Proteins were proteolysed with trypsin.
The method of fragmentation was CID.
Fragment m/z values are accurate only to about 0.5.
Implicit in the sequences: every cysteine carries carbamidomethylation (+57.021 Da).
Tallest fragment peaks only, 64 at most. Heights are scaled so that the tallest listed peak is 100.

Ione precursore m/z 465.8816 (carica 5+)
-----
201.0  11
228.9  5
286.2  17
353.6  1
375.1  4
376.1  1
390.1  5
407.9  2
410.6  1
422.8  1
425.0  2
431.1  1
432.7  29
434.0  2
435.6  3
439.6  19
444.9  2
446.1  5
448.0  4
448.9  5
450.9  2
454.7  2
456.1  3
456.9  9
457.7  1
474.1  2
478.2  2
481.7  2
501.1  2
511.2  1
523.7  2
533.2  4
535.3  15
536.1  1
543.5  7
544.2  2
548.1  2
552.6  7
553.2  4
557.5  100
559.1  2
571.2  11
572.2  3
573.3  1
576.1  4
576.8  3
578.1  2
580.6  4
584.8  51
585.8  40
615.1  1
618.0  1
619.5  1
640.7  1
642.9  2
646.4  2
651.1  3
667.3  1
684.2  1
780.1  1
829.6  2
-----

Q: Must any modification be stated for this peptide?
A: No, nothing to report.

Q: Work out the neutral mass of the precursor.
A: Taking the proton mass 1.00728 off the m/z and then multiplying by 5 gives 2324.372 Da.

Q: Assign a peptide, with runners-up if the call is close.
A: VPEVPKKPVIEEKPAIPVVEK
Reliability: 98%

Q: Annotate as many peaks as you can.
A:
375.1: y3
571.2: y5
286.2: y5(2+)
535.3: b10-H2O(2+)
376.1: y3 13C
572.2: y5 13C

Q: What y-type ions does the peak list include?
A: y3 and y5.

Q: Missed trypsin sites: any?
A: 1, namely after K6.

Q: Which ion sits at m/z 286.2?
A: The signal at m/z 286.2 corresponds to y5(2+), namely the last 5 residues (PVVEK), charge 2+.